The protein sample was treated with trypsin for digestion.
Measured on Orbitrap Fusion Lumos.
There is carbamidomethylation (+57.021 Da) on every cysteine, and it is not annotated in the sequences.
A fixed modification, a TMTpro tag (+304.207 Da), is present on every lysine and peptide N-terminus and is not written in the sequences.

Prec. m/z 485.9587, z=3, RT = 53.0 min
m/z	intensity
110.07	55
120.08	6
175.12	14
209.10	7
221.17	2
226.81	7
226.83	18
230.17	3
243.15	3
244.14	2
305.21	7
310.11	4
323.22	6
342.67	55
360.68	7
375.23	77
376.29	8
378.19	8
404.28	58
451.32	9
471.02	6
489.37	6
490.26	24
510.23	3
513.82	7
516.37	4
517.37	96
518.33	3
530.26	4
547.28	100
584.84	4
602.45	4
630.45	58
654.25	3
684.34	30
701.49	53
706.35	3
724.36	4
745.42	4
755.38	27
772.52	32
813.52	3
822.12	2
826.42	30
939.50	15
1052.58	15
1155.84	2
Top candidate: VIIAAHGN(deam)SLR
Confidence: secure, 99%
Chemical formula: C58[13C]7H111N17[15N]2O18
Calculated monoisotopic mass: 1454.8530 Da
Precursor mass error: +0.9 ppm
Matched intensity: 88%
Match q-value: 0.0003
Neutral mass: 1454.854 Da
Order taken from the database: none
Fragment matches:
110.07 imm. H
175.12 y1
209.10 int. AH
305.21 tag ion
310.11 int. HGN(deam)
342.67 y6++
375.23 y3
376.29 a1
378.19 y7++
404.28 b1
489.37 a2
490.26 y4
517.37 b2
530.26 y5-NH3
547.28 y5
584.84 b9++
602.45 a3
630.45 b3
684.34 y6
701.49 b4
755.38 y7
772.52 b5
826.42 y8
939.50 y9
1052.58 y10